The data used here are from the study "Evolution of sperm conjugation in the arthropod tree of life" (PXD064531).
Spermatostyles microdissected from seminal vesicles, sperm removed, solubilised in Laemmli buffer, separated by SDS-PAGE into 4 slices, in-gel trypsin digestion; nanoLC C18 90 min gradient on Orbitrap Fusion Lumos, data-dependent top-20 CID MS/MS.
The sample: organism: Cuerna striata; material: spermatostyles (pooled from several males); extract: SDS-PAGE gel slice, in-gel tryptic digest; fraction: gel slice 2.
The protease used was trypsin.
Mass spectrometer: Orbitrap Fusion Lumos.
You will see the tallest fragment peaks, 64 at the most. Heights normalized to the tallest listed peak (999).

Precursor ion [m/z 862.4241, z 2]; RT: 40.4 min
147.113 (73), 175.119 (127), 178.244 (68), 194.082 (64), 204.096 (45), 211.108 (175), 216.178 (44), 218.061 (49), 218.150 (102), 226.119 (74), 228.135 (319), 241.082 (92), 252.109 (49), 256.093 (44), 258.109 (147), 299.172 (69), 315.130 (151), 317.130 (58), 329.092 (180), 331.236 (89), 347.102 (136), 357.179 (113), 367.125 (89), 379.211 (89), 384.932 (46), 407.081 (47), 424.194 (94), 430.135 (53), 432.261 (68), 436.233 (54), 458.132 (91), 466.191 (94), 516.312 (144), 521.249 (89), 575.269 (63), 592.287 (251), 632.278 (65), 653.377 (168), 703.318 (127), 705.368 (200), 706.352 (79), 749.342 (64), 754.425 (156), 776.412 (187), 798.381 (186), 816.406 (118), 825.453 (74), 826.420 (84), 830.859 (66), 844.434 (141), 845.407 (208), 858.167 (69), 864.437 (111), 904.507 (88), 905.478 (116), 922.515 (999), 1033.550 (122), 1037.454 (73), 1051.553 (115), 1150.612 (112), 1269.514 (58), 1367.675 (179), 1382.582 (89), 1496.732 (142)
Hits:
  VQEGC(+57.02)VEPATHNALAK, very strong
Modifications: carbamidomethylation on C5
Chemical formula: C72H118N22O25S
Matched intensity: 60%
Cleavages seen: 12 of 15
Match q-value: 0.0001
Neutral mass: 1722.834 Da
Peak identities: 147.113 y1, 211.108 b2-NH3, 218.061 int GC(+57.02), 218.150 y2, 228.135 b2, 252.109 int HN, 258.109 int QE, 299.172 int NAL, 315.130 int QEG, 317.130 int GC(+57.02)V, 329.092 int EGC(+57.02)-H2O, 331.236 y3, 347.102 int EGC(+57.02), 357.179 b3, 424.194 int ATHN, 436.233 int HNAL, 516.312 y5, 521.249 int PATHN, 592.287 int PATHNA, 653.377 y6, 754.425 y7, 825.453 y8, 904.507 y9-H2O, 905.478 y9-NH3, 922.515 y9, 1033.550 y10-H2O, 1051.553 y10, 1150.612 y11, 1367.675 y13, 1496.732 y14